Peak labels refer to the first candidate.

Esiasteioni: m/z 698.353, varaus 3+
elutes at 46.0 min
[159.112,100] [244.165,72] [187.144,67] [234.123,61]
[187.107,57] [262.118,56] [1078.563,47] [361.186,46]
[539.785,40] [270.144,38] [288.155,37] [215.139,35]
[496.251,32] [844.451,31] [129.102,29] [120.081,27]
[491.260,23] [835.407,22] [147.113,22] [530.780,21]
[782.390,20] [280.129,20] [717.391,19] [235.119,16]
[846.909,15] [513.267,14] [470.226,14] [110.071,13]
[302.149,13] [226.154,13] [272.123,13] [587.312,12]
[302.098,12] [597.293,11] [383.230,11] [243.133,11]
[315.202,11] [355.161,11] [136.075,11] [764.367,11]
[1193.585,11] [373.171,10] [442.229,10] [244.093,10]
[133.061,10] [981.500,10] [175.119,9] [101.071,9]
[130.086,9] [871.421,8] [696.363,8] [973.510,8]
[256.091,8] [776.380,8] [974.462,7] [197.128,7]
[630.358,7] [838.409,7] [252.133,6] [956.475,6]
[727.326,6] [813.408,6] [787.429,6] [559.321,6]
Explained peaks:
mz,ion
147.113,y1
244.165,y2
315.202,y3
787.429,y9
844.451,y10
981.500,y11
491.260,y11^2
1078.563,y12
539.785,y12^2
1193.585,y13
597.293,y13^2
696.363,y15^2
782.390,y17^2
846.909,y18^2
187.107,b2
288.155,b3
129.102,y1-H2O
130.086,y1-NH3
226.154,y2-H2O
530.780,y12-H2O^2
270.144,b3-H2O
383.230,b4-H2O
159.112,a2
187.144,TL-CO internal
197.128,TL-H2O internal
215.139,TL internal
235.119,PH internal
243.133,LE internal
272.123,GDV internal
302.098,EGD internal
110.071,H immonium
Interpretation: SVTLEGDVVDPHGTVSGGAAPK [almost certain]
Modifications: none
Formula: C89H145N25O33
Calculated mass: 2092.0437 Da
Share of listed intensity explained: 61%
Bonds covered: 13 of 21
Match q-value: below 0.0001
Precursor neutral mass: 2092.037 Da

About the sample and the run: Organism: Drosophila melanogaster. Protease used: trypsin. The mass spectrometer used was Q Exactive, with HCD as the fragmentation method.